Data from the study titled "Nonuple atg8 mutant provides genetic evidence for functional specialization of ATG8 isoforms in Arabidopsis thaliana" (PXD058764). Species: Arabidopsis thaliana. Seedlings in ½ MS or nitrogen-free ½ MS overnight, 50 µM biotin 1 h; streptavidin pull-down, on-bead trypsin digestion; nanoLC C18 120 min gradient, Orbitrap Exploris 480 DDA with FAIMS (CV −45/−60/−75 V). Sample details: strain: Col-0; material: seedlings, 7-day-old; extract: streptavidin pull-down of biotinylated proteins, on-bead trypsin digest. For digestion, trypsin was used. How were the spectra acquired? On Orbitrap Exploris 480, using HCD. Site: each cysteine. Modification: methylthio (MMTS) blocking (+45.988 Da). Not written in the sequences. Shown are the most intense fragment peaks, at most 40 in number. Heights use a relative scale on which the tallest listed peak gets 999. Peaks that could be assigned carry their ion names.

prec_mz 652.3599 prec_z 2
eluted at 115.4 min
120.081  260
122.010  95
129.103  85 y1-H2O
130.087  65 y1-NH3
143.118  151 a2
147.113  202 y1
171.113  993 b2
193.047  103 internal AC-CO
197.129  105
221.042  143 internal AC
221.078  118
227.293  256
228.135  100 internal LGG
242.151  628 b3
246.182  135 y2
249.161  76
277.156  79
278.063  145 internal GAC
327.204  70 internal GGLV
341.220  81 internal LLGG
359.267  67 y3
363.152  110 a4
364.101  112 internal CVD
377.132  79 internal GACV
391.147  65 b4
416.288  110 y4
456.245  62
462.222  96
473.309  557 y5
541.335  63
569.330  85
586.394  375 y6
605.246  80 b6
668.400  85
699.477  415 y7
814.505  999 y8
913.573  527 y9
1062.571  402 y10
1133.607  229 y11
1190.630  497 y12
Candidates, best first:
#1 LGACVDLLGGLVK (confident)
Modifications: only the fixed ones; Formula: C57H102N14O16S2; Calculated monoisotopic mass: 1302.7040 Da; Matched intensity: 84%; Backbone bonds with an ion: 12 of 12; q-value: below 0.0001; Precursor neutral mass: 1302.705 Da